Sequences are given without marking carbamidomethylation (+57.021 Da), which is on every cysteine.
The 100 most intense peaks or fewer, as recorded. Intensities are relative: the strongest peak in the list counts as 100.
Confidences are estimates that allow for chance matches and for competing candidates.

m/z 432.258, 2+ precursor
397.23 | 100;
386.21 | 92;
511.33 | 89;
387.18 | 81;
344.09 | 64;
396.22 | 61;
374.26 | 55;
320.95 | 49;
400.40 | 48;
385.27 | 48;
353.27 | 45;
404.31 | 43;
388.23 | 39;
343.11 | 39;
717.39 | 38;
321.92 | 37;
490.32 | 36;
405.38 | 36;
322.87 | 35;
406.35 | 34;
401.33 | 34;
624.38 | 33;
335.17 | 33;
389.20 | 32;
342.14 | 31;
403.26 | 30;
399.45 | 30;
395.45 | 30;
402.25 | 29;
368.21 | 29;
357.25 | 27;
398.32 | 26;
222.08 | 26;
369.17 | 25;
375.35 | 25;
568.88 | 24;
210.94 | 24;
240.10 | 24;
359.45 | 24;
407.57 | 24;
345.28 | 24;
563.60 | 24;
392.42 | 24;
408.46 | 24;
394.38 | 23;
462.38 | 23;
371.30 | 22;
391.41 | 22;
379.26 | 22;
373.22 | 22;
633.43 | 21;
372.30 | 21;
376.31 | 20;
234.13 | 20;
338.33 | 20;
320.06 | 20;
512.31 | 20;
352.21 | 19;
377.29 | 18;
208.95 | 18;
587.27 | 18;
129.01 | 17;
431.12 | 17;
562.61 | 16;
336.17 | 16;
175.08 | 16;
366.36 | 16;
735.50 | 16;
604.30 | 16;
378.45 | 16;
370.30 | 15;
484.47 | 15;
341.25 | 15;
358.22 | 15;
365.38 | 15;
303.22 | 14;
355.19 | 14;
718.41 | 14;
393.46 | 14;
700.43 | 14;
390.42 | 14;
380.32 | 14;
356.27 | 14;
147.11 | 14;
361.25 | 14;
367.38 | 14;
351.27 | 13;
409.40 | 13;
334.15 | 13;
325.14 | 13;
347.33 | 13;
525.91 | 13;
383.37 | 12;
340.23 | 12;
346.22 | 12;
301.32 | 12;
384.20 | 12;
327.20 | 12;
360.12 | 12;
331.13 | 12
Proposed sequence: [Gln->pyro-Glu]-QKIHNLK
Certainty: firm, 98%
Could also be: n/a
Mods: cyclisation to pyroglutamate on the N-terminus | Formula: C39H66N12O10 | Theoretical neutral mass: 862.5025 Da | Matched intensity: 17% | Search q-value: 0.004 | Source protein: Paraflagellar rod protein 3 (TCDM_07792, V5BDW8)
Marked peaks: 147.11 [y1], 240.10 [b2], 353.27 [b3], 357.25 [y3-NH3], 374.26 [y3], 490.32 [b4], 511.33 [y4], 512.31 [y4 iso1], 587.27 [b5-NH3], 604.30 [b5], 624.38 [y5], 700.43 [b6-NH3], 717.39 [b6], 718.41 [b6 iso1], 735.50 [y6-NH3]

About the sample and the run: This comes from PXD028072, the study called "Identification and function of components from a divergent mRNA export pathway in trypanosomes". The sample analysed here came from Trypanosoma cruzi Dm28c. Sample conditions: strain: Dm28c; genotype: wild type. Enzyme used for proteolysis: trypsin. Note that the instrument was LTQ Orbitrap XL ETD. Low-resolution MS/MS; allow 0.5 m/z on fragment masses.